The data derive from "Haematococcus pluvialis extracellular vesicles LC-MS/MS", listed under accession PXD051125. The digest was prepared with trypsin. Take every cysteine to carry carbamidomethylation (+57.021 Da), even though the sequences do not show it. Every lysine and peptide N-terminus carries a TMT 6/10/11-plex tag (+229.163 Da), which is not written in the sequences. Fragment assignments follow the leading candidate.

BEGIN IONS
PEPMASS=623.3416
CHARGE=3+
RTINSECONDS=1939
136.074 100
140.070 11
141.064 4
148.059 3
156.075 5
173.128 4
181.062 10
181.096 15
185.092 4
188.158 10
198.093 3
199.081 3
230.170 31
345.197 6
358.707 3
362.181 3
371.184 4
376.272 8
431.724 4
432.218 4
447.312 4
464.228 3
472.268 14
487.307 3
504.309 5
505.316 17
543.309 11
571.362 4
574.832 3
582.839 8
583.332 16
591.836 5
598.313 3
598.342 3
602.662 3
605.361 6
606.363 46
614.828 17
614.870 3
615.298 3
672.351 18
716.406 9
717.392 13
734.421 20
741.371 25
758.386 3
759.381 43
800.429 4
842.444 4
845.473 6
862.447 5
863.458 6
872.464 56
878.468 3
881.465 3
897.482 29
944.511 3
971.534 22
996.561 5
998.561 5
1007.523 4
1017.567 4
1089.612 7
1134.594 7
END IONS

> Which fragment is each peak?
376.27 y1, 505.32 y2, 606.36 y3, 734.42 y4, 897.48 y5, 996.56 y6, 472.27 b2, 543.31 b3, 672.35 b4, 759.38 b5, 872.46 b6, 971.53 b7, 1134.59 b8, 487.31 y2-18, 716.41 y4-18, 717.39 y4-17, 358.71 y4-18^2, 741.37 b5-18, 136.07 imm Y, 230.17 intact tag

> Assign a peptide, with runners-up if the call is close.
NQAESLVYQTEK [almost certain, 99%]

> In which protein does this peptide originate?
Heat shock 70kDa protein (HaLaN_12304, A0A699ZA23, Haematococcus lacustris), residues 520 to 531; the same sequence is also encoded elsewhere (other genes: 3).